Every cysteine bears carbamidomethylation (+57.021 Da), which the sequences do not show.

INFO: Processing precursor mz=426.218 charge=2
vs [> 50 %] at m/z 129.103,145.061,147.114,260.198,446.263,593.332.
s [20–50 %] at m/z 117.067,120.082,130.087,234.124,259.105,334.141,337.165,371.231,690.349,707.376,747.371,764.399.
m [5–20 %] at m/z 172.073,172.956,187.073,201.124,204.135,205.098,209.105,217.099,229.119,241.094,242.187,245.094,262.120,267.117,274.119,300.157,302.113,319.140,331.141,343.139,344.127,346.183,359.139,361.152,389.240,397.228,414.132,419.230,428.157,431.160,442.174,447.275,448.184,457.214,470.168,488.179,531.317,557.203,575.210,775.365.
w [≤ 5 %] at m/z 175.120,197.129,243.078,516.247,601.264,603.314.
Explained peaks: 147.11: y1; 260.20: y2; 389.24: y3; 446.26: y4; 593.33: y5; 707.38: y6; 764.40: y7; 145.06: b2; 259.11: b3; 129.10: y1-H2O; 130.09: y1-NH3; 242.19: y2-H2O; 371.23: y3-H2O; 690.35: y6-NH3; 747.37: y7-NH3; 241.09: b3-H2O; 575.21: b6-NH3; 117.07: a2; 172.07: internal GN; 187.07: internal GE; 205.10: internal FG; 234.12: internal NF-CO; 262.12: internal NF; 300.16: internal GEI; 319.14: internal GNF; 334.14: internal FGE; 448.18: internal NFGE; 120.08: imm F
What it could be: {"SGNFGEIK": "99%"}
Formula: C37H58N10O13
Calculated mass: 850.4185 Da
From protein: Transcription factor SOX-5 (SOX5, P35711)

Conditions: The sample comes from Homo sapiens. MS/MS fragmentation: HCD.